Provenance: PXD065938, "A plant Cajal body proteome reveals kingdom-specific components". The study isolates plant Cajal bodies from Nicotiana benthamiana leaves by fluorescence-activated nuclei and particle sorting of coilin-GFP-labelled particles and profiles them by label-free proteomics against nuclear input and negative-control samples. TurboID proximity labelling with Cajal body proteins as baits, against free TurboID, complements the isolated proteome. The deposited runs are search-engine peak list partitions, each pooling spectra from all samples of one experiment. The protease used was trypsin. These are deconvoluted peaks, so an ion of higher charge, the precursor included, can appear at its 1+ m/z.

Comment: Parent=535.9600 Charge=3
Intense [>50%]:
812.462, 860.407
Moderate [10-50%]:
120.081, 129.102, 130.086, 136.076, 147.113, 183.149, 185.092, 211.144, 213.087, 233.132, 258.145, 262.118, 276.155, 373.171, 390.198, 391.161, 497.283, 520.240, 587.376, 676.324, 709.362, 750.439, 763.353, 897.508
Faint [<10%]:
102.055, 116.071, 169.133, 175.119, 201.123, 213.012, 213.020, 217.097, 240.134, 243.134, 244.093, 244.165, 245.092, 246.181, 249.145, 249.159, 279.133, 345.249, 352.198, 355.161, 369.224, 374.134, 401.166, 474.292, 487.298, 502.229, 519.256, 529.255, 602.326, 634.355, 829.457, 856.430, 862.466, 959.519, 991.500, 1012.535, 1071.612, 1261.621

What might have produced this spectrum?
{"RKPDPDFYLEVVK": 0.99}

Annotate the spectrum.
102.055: imm E
120.081: imm F
129.102: y1-H2O
130.086: y1-NH3
136.076: imm Y
147.113: y1
246.181: y2
249.145: b4++
345.249: y3
474.292: y4
497.283: b4
587.376: y5
709.362: b6
750.439: y6
856.430: b7
897.508: y7
1012.535: y8
1261.621: b10